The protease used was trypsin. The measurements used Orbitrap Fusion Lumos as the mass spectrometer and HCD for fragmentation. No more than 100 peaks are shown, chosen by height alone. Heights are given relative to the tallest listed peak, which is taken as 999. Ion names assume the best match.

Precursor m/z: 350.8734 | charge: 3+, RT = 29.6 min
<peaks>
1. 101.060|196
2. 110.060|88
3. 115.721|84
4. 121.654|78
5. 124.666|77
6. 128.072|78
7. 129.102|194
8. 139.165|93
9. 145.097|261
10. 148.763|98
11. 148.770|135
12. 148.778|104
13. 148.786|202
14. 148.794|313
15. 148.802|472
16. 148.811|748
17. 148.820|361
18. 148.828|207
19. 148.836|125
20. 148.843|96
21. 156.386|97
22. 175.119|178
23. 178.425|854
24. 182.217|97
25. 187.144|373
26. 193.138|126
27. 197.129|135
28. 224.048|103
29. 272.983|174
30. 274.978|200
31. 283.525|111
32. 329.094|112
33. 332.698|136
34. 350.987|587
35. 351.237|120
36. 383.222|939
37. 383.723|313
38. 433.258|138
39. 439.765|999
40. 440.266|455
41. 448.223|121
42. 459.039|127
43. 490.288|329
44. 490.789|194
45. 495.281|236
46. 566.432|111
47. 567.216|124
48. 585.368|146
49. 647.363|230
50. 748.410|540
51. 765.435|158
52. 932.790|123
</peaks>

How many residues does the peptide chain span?
Its length is 9 residues.

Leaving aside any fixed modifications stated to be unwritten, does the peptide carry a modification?
Negative.

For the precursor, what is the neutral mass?
First m/z − 1.00728, then × 3: 1049.598 Da.

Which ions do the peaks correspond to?
* 175.119 = y1
* 332.698 = y5++
* 765.435 = y6
* 383.222 = y6++
* 439.765 = y7++
* 490.288 = y8++
* 647.363 = y5-NH3
* 748.410 = y6-NH3
* 145.097 = a2
* 433.258 = int YRI
* 383.723 = y6++ 13C
* 440.266 = y7++ 13C
* 490.789 = y8++ 13C

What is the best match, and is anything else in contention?
ATITGYRIR
Conf.: 0.99
Other possibilities: nothing close

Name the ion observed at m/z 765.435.
The ion at m/z 765.435 is y6, corresponding to the last 6 residues (TGYRIR), charge 1+.

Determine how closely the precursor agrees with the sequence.
Against the calculated m/z of 350.8733, the error is +0.2 ppm.

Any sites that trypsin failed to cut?
Number missed: 1, directly after R7.

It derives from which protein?
Fibronectin (FN1, P02751), residues 1474 to 1482.